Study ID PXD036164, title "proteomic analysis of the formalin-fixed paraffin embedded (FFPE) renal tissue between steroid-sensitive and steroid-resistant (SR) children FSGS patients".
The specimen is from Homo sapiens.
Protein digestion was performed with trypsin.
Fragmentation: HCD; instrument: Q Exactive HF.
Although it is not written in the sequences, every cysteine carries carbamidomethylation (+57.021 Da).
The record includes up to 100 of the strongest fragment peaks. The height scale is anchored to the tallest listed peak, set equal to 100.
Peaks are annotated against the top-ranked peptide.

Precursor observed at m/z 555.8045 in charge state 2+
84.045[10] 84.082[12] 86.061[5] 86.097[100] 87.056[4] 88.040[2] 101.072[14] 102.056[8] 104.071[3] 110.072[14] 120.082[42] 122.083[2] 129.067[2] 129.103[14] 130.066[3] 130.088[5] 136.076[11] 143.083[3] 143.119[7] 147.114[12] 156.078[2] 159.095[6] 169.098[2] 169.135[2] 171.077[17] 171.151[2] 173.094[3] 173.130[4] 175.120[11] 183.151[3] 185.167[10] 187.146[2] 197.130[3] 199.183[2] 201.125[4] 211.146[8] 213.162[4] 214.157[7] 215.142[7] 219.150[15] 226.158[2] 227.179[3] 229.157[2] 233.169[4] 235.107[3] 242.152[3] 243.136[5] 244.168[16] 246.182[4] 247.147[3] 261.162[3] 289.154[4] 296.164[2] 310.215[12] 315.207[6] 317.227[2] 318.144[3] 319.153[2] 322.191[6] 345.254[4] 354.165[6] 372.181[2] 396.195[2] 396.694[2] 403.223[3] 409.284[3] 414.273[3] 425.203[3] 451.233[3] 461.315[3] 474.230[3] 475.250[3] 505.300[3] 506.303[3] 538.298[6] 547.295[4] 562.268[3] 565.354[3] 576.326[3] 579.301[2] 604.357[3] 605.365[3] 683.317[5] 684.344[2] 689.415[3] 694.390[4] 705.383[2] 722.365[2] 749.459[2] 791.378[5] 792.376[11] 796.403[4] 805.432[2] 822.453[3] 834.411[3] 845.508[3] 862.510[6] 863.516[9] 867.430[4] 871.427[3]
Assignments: L/I immonium (86.097), F immonium (120.082), y2 (244.168), H immonium (110.072), y1-H2O (129.103), Q immonium (101.072), y1 (147.114), K-NH3 immonium (84.082), E-H2O immonium (84.045), E immonium (102.056), y3 (315.207), internal HLA (322.191), y1-NH3 (130.088), b5 (683.317), y6 (694.390), b7 (867.430), b2 (289.154), b6 (796.403), parent-NH3 2+ (547.295), y7-NH3 2+ (403.223), y5 (565.354), y7 (822.453), internal EHLA (451.233), b8-NH3 2+ (474.230), a2 (261.162), y2-H2O (226.158), y7-NH3 (805.432)
Match: (fo)-FLQEHLAPK
Confidence: 0.70
Observed mass: 1109.594 Da